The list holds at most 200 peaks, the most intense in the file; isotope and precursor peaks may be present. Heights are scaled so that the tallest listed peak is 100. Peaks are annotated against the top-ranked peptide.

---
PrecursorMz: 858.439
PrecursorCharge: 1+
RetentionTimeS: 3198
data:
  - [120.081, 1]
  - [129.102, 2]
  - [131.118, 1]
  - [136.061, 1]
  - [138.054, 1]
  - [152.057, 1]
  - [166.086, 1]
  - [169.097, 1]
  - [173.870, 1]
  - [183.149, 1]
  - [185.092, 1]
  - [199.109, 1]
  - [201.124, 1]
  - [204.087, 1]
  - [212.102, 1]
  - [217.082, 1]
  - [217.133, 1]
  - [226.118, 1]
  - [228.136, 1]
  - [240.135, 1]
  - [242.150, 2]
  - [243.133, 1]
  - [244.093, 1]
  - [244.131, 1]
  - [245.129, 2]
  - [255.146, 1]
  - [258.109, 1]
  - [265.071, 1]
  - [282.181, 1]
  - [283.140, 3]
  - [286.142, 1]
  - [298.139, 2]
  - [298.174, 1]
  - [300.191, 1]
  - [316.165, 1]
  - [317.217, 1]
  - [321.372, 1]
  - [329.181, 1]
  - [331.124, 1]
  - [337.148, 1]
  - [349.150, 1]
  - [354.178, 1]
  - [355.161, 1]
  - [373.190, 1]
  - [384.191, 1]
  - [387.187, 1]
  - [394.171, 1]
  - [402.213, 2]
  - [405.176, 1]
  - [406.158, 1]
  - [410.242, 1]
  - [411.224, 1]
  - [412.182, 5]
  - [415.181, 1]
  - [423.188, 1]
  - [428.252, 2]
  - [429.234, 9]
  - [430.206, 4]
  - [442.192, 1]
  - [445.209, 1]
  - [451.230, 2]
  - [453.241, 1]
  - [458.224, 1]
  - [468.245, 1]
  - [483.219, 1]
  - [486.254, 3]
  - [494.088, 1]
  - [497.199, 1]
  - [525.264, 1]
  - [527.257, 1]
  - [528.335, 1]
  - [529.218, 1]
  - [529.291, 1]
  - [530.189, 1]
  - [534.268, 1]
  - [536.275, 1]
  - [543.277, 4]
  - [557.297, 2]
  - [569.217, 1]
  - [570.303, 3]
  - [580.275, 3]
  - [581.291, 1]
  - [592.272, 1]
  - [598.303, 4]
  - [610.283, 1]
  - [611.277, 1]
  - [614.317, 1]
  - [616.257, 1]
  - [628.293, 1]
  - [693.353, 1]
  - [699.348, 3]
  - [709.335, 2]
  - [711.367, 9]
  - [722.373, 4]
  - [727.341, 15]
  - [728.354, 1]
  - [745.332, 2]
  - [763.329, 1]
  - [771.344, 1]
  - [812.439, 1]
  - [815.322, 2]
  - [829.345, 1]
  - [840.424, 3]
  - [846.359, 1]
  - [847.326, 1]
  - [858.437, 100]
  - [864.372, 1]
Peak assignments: y4 = 429.234; y5 +G = 486.254; y6 +G = 543.277; y7 +A = 614.317; y8 +P = 711.367; b2 +FP = 245.129; b3 +A = 316.165; b4 +G = 373.190; b5 +G = 430.206; b6 +P = 527.257; b7 +A = 598.303; b8 +E = 727.341; y2-H2O = 243.133; y4-H2O = 411.224; y5-H2O = 468.245; y6-H2O = 525.264; y8-H2O = 693.353; b8-H2O = 709.335; a2 = 217.133; a5 = 402.213; a7 = 570.303; a8 = 699.348; precursor-H2O = 840.424; precursor = 858.437; int(PA) = 169.097; int(GGP) = 212.102; int(PAG) = 226.118; int(PAGG) = 283.140; int(PAE) = 298.139; int(GPAE) = 355.161; int(PAGGPA) = 451.230; imm(F) = 120.081
Ranked matches:
1. FPAGGPAEL (confidence 99%)
Modified residues: none
Theoretical neutral mass: 857.4283 Da
Share of listed intensity explained: 72%
Cleavages seen: 8 of 8
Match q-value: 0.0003
Protein: Src-like-adapter 2 (SLA2, Q9H6Q3)
Position in protein: 43-51
Species: Homo sapiens
Measured neutral mass: 857.432 Da
Stretches of unproven order: none

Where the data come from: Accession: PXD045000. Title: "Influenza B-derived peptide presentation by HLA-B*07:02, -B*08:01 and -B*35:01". Biological source: Homo sapiens. Conditions of this sample: strain: C1R.B*35:01; material: B-lymphoblastoid cells; genotype: transfected with HLA-B*35:01; treatment: uninfected; extract: HLA class I peptides immunopurified with W6/32 antibody; fraction: pool 8. Digestion: none; peptides measured without protease treatment. The spectra were recorded on Q Exactive.